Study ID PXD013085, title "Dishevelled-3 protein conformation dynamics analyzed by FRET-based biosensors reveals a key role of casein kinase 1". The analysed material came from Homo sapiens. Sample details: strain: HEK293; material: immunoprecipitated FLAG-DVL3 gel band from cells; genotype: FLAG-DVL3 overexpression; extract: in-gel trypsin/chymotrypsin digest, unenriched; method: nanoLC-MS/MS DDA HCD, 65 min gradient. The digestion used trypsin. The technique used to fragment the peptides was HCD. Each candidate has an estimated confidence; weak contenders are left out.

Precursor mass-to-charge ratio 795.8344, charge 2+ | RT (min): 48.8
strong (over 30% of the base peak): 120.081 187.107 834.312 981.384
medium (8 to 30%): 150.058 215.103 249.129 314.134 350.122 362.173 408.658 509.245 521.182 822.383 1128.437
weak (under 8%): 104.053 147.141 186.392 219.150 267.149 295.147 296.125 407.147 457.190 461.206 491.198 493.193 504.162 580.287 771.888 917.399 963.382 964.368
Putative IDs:
- M(ox)AMGNPSEFFVDVM, probability 65%
- MAM(ox)GNPSEFFVDVM, probability 35%
Same sequence; the site is what is uncertain.
Neutral mass: 1589.654 Da
Marked peaks (first sequence):
104.053  M immonium
120.081  F immonium
150.058  y1
187.107  int VD-CO
215.103  int VD
249.129  y2
267.149  int FF-CO
295.147  int FF
296.125  int PSE-H2O
314.134  int PSE
350.122  b3
362.173  int FVD
407.147  b4
457.190  b5-CH4SO
461.206  int PSEF
493.193  a5
504.162  b5-NH3
521.182  b5
834.312  b8
963.382  b9-H2O
964.368  b9-NH3
981.384  b9
1128.437  b10